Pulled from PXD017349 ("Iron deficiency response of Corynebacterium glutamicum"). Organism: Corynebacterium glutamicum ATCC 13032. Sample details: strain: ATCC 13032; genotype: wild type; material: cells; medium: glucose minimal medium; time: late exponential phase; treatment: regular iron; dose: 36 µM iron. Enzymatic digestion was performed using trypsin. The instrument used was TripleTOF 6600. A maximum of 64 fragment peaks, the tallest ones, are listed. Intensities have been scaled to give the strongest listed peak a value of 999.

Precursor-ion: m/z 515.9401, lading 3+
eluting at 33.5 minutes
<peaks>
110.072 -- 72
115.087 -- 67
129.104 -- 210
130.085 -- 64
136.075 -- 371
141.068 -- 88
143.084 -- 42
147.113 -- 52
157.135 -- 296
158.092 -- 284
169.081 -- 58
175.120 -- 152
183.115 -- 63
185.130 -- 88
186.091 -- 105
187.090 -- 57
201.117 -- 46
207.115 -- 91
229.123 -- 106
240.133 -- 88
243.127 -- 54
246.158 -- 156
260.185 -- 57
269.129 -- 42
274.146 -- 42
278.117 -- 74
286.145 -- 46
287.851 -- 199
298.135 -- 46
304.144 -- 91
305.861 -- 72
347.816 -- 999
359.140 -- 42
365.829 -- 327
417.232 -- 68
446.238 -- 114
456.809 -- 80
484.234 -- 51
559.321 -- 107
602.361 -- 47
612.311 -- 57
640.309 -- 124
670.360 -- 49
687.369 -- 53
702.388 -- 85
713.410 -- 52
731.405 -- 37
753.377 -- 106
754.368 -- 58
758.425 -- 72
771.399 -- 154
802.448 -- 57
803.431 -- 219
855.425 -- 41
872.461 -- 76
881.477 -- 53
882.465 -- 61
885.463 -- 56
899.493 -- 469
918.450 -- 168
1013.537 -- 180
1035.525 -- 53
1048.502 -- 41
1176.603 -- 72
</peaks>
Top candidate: ALNAYNPAERGELK
Posterior probability: 99%
Theoretical neutral mass: 1544.7947 Da | Intensity explained: 26% | Bonds covered: 8 of 13 | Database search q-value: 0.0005 | Protein match: Small ribosomal subunit protein uS9 (rpsI, Q8NST5) | Position in protein: 138-151 | Organism: Corynebacterium glutamicum | Neutral mass: 1544.798 Da | Stretches of unproven order: A1-L2, N3-A4, R10-L13
Fragment ions: 899.493: y8 | 136.075: immonium Y | 157.135: a2 | 1013.537: y9 | 640.309: internal PAERGE | 185.130: b2 | 1176.603: y10 | 130.085: y1-NH3 | 882.465: y8-NH3 | 802.448: y7 | 881.477: y8-H2O | 147.113: y1 | 602.361: y5 | 731.405: y6
Probably mixed in: AALEKYNAQLAEAR (3+), giving 175.120: y1 | 246.158: y2 | 446.238: y4 | 559.321: y5 | 872.461: y8 | 1035.525: y9